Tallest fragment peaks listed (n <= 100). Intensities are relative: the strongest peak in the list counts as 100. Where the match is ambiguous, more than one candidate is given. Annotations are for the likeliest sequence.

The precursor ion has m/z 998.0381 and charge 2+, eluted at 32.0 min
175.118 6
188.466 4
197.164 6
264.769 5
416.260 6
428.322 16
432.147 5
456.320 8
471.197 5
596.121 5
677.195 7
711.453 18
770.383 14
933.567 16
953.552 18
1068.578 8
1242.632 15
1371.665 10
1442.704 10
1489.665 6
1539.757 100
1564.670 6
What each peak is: 175.118 [y1+] | 416.260 [y3+] | 711.453 [y6+] | 953.552 [y8+] | 1068.578 [y9+] | 1242.632 [y10+] | 1371.665 [y11+] | 1442.704 [y12+] | 1539.757 [y13+] | 770.383 [y13++] | 456.320 [b4+] | 428.322 [a4+]
Matches:
* KITLPAEC[Propionamide]DNQPVVQIR: 90%
Elemental formula: C86H147N25O27S
Monoisotopic mass: 1994.0619 Da
Matched intensity: 77%
Cleavages seen: 9 of 16
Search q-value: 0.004
Protein's organism: Flavobacterium johnsoniae
Observed mass: 1994.062 Da
Residues the ladder does not order: K1-L4, N10-Q11, P12-V14, Q15-I16

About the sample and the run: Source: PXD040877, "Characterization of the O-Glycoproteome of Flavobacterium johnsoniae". Organism(s): Flavobacterium johnsoniae UW101. Recorded for this sample: strain: UW101; extract: SDS-PAGE gel bands, trypsin digest. Enzyme used for proteolysis: trypsin. Mass spectrometer used: Orbitrap Fusion Lumos.